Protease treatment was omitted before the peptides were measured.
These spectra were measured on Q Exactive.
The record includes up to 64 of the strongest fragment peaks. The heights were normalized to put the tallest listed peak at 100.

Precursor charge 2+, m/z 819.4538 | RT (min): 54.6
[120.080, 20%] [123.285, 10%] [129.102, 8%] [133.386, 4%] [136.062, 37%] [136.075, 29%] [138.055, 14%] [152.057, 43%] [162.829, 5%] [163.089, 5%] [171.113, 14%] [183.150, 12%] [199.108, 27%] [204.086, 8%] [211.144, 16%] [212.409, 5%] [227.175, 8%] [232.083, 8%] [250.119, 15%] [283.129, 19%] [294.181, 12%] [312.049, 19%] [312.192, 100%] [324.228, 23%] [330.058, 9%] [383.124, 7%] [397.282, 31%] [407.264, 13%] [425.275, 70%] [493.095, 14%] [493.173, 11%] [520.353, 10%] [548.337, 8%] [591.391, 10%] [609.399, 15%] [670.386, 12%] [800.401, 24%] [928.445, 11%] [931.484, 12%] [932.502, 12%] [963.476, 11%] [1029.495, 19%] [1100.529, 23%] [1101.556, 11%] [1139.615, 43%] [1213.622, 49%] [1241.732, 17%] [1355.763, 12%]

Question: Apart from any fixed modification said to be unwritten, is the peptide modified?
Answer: No, none to report.

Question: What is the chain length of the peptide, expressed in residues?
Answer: The peptide has 14 residues.

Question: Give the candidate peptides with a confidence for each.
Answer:
- TPLILATQKQFNYT	0.99

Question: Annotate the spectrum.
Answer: {"immonium F": 120.080, "immonium Y": 136.075, "a_2": 171.113, "internal PL-28": 183.150, "b_2": 199.108, "internal PL": 211.144, "internal LI": 227.175, "y_2": 283.129, "b_3-18": 294.181, "b_3": 312.192, "internal PLI": 324.228, "a_4": 397.282, "b_4-18": 407.264, "b_4": 425.275, "b_5-18": 520.353, "b_6-18": 591.391, "b_6": 609.399, "y_6": 800.401, "y_7": 928.445, "y_8": 1029.495, "y_9": 1100.529, "y_10": 1213.622, "b_11": 1241.732, "b_12": 1355.763}

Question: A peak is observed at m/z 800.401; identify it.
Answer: You are looking at y_6 at m/z 800.401, which corresponds to the last 6 residues (KQFNYT), charge 1+.

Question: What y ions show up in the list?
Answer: y2, y6, y7, y8, y9 and y10.

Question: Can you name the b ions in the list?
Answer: b2, b3, b4, b6, b11 and b12.